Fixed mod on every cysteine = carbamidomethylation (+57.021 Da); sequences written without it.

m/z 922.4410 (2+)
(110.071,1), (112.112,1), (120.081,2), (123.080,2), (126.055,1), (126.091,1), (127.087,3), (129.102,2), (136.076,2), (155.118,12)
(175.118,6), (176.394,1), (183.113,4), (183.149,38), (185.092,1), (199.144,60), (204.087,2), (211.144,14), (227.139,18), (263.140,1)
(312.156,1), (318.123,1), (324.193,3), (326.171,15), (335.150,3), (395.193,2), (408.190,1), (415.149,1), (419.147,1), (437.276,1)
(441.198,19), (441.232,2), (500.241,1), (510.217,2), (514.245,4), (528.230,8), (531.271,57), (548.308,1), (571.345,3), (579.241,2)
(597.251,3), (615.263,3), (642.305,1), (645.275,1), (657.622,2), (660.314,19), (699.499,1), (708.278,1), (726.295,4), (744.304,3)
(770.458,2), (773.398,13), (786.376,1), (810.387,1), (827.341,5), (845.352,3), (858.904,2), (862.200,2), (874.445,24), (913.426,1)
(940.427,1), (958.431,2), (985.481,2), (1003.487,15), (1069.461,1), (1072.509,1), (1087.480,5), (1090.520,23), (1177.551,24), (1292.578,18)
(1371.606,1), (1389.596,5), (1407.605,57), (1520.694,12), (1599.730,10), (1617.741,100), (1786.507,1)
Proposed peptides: {"[Delta:H(2)C(2)]-TVPIDDSSETLEPVCR": "85%"}
PTMs: an acetaldehyde adduct on the N-terminus | Calculated monoisotopic mass: 1842.8669 Da | Precursor mass error: +0.3 ppm | Matched intensity: 86% | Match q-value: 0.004 | Measured neutral mass: 1842.867 Da | Stretches of unproven order: P13-V14
Fragment assignments: 175.12 [y1], 335.15 [y2], 531.27 [y4], 660.31 [y5], 773.40 [y6], 874.45 [y7], 1003.49 [y8], 1090.52 [y9], 1177.55 [y10], 1292.58 [y11], 1407.61 [y12], 1520.69 [y13], 1617.74 [y14], 858.90 [y15++], 227.14 [b2], 324.19 [b3], 437.28 [b4], 318.12 [y2-NH3], 514.25 [y4-NH3], 642.31 [y5-H2O], 985.48 [y8-H2O], 1072.51 [y9-H2O], 1389.60 [y12-H2O], 1599.73 [y14-H2O], 199.14 [a2], 183.15 [internal PI-CO], 211.14 [internal PI], 326.17 [internal PID], 441.20 [internal PIDD], 441.23 [internal TLEP], 528.23 [internal PIDDS], 615.26 [internal PIDDSS]

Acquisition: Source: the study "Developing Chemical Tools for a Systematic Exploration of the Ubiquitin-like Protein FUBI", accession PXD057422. Origin (species): Homo sapiens. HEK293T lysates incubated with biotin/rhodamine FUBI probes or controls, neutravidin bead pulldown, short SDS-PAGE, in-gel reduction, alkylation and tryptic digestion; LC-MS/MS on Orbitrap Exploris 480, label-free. Experimental condition: strain: HEK293T; material: cell lysate pulldown; extract: neutravidin affinity pulldown. The digestion used trypsin. Instrument: Orbitrap Exploris 480. Where isotope peaks gave a fragment's charge, it was converted to its singly charged m/z.